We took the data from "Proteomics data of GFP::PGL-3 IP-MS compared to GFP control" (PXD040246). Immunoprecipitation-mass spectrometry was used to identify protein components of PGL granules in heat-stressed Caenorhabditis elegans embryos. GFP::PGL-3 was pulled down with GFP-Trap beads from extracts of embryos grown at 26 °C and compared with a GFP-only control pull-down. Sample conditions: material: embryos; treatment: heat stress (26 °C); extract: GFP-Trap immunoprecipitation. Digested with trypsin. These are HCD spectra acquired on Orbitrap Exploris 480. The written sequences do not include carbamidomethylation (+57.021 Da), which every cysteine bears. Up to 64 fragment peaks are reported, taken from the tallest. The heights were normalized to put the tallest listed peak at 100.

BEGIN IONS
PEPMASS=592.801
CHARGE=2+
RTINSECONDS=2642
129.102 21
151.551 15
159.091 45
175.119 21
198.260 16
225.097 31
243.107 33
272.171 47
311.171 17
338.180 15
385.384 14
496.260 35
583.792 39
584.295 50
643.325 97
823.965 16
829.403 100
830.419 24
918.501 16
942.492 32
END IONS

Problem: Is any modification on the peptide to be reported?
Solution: Nope.

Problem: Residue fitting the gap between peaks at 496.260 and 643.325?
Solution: The peaks are 147.065 apart, matching phenylalanine (F) with residue mass 147.068.

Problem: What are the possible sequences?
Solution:
- QNLWFSHPR, 99%

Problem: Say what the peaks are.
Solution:
- immonium W, 159.09
- y1, 175.12
- b2-H2O, 225.10
- b2, 243.11
- y2, 272.17
- b3-H2O, 338.18
- y4, 496.26
- prec-H2O++, 583.79
- prec-NH3++, 584.30
- y5, 643.33
- y6, 829.40
- y7, 942.49

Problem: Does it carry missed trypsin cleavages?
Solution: Zero missed sites.

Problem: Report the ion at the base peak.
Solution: The ion y6 accounts for m/z 829.403: the last 6 residues (WFSHPR), charge 1+.